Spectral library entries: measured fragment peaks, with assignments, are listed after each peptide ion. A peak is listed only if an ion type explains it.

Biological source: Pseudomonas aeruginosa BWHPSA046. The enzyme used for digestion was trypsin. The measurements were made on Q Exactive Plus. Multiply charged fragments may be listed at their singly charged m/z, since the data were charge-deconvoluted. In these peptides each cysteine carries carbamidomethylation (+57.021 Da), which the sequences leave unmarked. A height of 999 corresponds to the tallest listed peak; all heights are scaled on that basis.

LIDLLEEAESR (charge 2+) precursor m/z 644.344
102.056  29 "immonium E";
175.119  74 "y1";
199.181  624 "a2";
201.124  57 "int. ID-CO";
227.175  182 "b2";
229.118  69 "int. ID";
243.132  65 "int. LE";
262.151  103 "y2";
342.202  550 "b3";
391.196  23 "y3";
427.291  78 "a4";
455.288  108 "b4";
462.232  94 "y4";
591.271  180 "y5";
702.307  35 "y6-H2O";
720.315  547 "y6";
833.400  471 "y7";
946.482  197 "y8";
1043.501  47 "y9-H2O";
1061.510  999 "y9";
1174.588  45 "y10"
Confidence in the match: very strong, 99%

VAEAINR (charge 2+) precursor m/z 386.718
72.081  999 "immonium V";
86.097  702 "immonium L/I";
87.056  57 "immonium N";
102.056  64 "immonium E";
143.118  478 "a2";
171.113  356 "b2";
173.093  58 "int. AE-CO";
175.119  217 "y1";
201.087  87 "int. AE";
289.162  105 "y2";
402.247  102 "y3";
473.283  372 "y4";
602.326  677 "y5";
673.362  500 "y6"
Confidence in the match: very strong, 99%

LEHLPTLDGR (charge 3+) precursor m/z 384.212
86.097  999 "immonium L/I";
102.055  43 "immonium E";
110.071  117 "immonium H";
175.119  100 "y1";
215.140  51 "a2";
232.140  304 "y2";
251.150  58 "int. HL";
267.108  75 "int. EH";
347.167  309 "y3";
380.192  235 "b3";
460.250  191 "y4";
493.276  126 "b4";
561.296  57 "y5";
640.339  90 "y6-H2O";
658.350  66 "y6"
Confidence in the match: very strong, 99%